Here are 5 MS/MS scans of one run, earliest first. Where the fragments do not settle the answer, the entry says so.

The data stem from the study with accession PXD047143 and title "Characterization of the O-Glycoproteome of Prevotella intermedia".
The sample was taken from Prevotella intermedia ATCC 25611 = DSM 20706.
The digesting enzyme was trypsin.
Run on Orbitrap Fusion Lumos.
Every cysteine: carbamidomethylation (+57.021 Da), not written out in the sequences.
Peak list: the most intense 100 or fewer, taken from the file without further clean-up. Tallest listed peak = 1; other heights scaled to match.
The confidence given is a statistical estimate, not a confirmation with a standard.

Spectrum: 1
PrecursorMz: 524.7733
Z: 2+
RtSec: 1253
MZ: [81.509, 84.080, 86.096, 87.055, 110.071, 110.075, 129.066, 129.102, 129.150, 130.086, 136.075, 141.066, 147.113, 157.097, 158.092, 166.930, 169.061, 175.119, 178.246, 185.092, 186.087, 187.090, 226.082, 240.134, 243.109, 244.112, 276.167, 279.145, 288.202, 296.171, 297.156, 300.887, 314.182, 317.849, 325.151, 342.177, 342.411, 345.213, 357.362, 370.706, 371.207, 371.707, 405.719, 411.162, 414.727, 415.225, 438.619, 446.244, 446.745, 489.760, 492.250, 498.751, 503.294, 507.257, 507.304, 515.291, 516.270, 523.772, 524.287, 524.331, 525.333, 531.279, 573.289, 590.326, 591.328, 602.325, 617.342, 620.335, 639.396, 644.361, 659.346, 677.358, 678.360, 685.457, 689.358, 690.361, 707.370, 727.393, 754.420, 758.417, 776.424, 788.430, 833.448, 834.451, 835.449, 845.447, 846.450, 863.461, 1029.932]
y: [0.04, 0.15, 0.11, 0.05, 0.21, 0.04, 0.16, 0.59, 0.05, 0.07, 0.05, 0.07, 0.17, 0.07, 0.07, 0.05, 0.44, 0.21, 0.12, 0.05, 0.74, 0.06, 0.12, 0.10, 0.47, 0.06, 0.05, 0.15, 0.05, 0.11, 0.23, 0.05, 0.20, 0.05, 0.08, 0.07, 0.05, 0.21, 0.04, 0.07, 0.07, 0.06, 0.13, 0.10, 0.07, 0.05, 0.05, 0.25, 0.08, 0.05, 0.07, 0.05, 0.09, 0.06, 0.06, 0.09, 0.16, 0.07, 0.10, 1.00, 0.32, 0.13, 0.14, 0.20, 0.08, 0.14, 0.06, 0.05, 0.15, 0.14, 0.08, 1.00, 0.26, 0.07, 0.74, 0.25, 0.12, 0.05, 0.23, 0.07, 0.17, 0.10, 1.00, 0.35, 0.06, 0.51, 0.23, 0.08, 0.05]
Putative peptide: GQSVSSSQIR (0.95)
Matched intensity: 29%
Cleavages seen: 7 of 9
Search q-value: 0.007
Order not shown by the fragments: G1-Q2, S7-Q8
Matched peaks: 175.119 is y1+; 288.202 is y2+; 503.294 is y4+; 590.326 is y5+; 677.358 is y6+; 776.424 is y7+; 863.461 is y8+; 186.087 is b2+; 659.346 is y6-H2O+; 758.417 is y7-H2O+; 845.447 is y8-H2O+; 169.061 is b2-NH3+; 158.092 is a2+; 86.096 is Imm-L/I; 187.090 is b2+ M+1; 591.328 is y5+ M+1; 678.360 is y6+ M+1; 846.450 is y8-H2O+ M+1

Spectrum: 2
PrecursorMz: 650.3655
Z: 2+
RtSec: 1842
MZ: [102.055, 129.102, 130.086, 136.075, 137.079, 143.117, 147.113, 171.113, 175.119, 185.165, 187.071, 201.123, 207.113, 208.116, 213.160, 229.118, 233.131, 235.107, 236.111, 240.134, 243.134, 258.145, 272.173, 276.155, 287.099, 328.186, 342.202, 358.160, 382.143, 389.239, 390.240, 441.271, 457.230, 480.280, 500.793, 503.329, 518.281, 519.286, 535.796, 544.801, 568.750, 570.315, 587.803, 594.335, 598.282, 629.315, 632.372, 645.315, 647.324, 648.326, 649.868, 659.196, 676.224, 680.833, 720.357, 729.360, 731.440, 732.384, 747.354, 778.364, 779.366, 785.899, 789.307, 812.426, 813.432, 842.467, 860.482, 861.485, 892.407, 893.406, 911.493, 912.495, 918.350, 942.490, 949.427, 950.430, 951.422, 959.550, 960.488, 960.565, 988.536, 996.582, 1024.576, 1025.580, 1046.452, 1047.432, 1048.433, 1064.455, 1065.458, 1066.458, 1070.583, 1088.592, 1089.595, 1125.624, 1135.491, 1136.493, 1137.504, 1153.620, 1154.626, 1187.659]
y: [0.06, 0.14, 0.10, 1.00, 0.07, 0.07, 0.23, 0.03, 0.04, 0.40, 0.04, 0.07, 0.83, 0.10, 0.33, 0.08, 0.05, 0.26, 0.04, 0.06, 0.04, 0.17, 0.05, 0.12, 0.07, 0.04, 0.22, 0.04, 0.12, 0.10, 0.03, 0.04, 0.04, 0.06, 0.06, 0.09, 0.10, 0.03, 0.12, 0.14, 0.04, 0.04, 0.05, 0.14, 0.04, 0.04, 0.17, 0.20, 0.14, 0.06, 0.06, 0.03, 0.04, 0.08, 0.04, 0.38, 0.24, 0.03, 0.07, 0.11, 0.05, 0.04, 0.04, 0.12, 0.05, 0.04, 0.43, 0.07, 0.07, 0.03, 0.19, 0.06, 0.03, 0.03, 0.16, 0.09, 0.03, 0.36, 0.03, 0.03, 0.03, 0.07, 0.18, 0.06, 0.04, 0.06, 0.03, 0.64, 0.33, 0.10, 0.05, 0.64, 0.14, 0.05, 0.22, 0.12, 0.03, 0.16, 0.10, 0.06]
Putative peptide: GLEIRNEVLEK (0.90)
Matched intensity: 17%
Cleavages seen: 6 of 10
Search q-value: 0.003
Order not shown by the fragments: G1-L2, I4-E7
Matched peaks: 147.113 is y1+; 276.155 is y2+; 389.239 is y3+; 500.793 is y8++; 171.113 is b2+; 812.426 is b7+; 911.493 is b8+; 1024.576 is b9+; 1153.620 is b10+; 129.102 is y1-H2O+; 130.086 is y1-NH3+; 258.145 is y2-H2O+; 143.117 is a2+; 996.582 is a9+; 1125.624 is a10+; 102.055 is Imm-E; 390.240 is y3+ M+1; 813.432 is b7+ M+1; 912.495 is b8+ M+1; 1025.580 is b9+ M+1; 1154.626 is b10+ M+1
Likely also present: IVEVEVESLRK [z=2] - 213.160 is b2+; 342.202 is b3+; 441.271 is b4+; 503.329 is y4+; 570.315 is b5+; 632.372 is y5+; 731.440 is y6+; 860.482 is y7+; 959.550 is y8+; 1088.592 is y9+; 1187.659 is y10+

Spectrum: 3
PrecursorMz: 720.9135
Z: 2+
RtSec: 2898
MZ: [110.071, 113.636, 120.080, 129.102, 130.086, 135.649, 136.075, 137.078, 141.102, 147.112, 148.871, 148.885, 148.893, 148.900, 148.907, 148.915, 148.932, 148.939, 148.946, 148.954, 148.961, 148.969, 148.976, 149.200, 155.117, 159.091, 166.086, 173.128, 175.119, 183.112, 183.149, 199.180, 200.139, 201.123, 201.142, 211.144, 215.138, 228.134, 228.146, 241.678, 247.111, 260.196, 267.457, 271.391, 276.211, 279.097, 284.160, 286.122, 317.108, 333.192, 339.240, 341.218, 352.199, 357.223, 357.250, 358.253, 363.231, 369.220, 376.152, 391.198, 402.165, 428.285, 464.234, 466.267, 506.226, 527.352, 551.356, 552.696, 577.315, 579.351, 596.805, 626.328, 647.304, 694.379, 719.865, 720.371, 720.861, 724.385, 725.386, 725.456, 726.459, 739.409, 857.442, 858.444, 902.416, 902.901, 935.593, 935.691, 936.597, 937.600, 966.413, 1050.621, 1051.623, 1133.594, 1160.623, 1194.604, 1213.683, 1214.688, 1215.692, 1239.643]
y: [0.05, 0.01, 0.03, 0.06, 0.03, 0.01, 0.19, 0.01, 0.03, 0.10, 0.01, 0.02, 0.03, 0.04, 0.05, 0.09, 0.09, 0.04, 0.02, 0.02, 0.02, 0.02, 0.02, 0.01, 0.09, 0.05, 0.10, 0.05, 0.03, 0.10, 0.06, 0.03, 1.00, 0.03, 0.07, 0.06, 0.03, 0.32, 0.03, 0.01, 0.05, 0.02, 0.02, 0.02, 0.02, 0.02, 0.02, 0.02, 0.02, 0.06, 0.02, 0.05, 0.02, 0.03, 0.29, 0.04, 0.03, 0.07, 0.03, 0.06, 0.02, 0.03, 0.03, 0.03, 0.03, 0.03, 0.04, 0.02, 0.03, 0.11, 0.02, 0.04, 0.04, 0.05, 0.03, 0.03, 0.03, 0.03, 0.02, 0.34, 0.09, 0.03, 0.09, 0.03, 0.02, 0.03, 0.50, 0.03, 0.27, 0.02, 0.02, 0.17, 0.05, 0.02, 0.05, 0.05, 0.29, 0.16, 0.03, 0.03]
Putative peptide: not identified

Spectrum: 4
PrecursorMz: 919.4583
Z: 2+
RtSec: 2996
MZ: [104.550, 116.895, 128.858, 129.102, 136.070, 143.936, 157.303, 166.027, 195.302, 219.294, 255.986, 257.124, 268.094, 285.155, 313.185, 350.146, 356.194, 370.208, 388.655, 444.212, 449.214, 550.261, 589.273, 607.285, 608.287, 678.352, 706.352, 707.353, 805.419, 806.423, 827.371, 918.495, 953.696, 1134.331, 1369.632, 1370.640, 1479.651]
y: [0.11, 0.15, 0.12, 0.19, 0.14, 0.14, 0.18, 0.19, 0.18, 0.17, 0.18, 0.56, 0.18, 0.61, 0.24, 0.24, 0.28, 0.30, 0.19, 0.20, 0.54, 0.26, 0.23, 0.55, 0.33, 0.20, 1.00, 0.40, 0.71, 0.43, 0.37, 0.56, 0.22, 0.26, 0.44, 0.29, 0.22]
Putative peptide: no confident match

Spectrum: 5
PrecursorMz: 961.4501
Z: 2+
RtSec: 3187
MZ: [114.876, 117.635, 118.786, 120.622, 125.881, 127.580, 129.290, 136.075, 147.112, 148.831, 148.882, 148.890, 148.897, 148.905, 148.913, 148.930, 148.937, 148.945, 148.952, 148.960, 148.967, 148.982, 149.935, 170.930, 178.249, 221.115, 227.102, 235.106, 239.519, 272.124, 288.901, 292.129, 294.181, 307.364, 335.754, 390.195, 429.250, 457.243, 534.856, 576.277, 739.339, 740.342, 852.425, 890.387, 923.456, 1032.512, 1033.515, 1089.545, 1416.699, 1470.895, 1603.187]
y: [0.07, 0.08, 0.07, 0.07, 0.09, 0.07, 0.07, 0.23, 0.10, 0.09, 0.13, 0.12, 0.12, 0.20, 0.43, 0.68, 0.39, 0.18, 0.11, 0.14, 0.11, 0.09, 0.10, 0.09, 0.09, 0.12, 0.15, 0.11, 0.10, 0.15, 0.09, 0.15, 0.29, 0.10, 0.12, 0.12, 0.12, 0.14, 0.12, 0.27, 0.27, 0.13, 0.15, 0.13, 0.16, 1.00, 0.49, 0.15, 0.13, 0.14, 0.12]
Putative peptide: unknown